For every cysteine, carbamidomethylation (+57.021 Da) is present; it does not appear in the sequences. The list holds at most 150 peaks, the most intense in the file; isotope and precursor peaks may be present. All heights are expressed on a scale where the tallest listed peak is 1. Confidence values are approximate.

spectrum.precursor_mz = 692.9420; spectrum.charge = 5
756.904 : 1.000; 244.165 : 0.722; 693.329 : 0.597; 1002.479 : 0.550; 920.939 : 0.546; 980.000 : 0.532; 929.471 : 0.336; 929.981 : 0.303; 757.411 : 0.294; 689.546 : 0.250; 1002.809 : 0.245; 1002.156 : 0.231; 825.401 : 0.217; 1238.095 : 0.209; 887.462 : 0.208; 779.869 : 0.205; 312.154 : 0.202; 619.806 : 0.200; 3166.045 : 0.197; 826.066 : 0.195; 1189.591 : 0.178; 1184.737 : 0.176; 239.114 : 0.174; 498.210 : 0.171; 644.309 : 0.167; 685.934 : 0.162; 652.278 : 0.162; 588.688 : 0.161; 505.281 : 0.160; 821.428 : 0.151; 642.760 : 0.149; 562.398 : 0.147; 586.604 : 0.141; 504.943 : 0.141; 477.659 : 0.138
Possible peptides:
* QVTQSAEDKPSTETTSEEPVKETAKEEEKPK (tentative)
Precursor neutral mass: 3459.674 Da
Peaks accounted for: y2 (244.17); b3-17 (312.15); y13^3 (504.94); y13^3 iso1 (505.28); parent-17^5 (689.55); y13^2 (756.90); y13^2 iso1 (757.41); y14^2 (821.43); y22^3 (825.40); y7 (887.46); y16-17^2 (920.94); y16^2 (929.47); y16^2 iso1 (929.98); y17^2 (980.00); y27^3 (1002.16)

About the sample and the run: The sample under study is from Phaeodactylum tricornutum. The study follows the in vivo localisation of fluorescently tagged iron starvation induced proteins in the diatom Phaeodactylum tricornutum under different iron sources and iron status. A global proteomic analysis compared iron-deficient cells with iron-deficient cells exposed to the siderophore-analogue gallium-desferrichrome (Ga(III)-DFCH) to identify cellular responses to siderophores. Sample conditions: material: cells. The protease here was trypsin. MS used: Q Exactive Plus.